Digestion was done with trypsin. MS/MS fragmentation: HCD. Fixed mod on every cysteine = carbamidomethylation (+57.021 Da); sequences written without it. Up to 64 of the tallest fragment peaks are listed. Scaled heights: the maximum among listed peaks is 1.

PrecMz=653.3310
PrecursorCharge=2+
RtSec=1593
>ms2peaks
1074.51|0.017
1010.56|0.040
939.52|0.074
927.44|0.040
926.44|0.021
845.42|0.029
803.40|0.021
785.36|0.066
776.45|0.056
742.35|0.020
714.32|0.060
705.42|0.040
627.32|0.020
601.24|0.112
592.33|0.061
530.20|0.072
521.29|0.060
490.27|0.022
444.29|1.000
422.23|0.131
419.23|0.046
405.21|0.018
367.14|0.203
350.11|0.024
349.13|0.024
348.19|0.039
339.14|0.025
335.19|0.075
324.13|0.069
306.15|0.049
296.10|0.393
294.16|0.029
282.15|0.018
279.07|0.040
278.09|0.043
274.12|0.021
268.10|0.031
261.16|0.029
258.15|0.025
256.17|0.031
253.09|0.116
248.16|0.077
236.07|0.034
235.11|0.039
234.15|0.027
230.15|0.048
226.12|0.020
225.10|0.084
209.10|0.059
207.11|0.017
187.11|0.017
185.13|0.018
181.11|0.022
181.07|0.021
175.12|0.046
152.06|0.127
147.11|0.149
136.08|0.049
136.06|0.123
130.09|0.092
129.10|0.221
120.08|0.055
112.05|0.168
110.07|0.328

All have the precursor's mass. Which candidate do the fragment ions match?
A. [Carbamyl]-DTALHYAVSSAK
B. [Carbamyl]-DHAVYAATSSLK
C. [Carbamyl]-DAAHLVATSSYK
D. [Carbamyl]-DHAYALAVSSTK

Answer: D, [Carbamyl]-DHAYALAVSSTK. b and y ions that find a matching peak: 1 for A, 5 for B, 1 for C and 16 for D.

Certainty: firm
Fragment matches: {"296.10": "b2", "110.07": "immonium H", "129.10": "y1-H2O", "367.14": "b3", "147.11": "y1", "422.23": "y4", "601.24": "b5", "130.09": "y1-NH3", "248.16": "y2", "335.19": "y3", "939.52": "y9", "530.20": "b4", "785.36": "b7", "592.33": "y6", "521.29": "y5", "714.32": "b6", "209.10": "internal HA", "776.45": "y8", "136.08": "immonium Y", "306.15": "internal AYA", "230.15": "y2-H2O", "419.23": "internal AYAL", "278.09": "b2-H2O", "1010.56": "y10", "705.42": "y7", "235.11": "internal AY", "348.19": "internal YAL", "268.10": "a2", "256.17": "internal ALA", "339.14": "a3", "258.15": "internal AVS", "349.13": "b3-H2O", "181.11": "internal HA-CO", "185.13": "internal AL", "207.11": "internal AY-CO", "187.11": "internal VS"}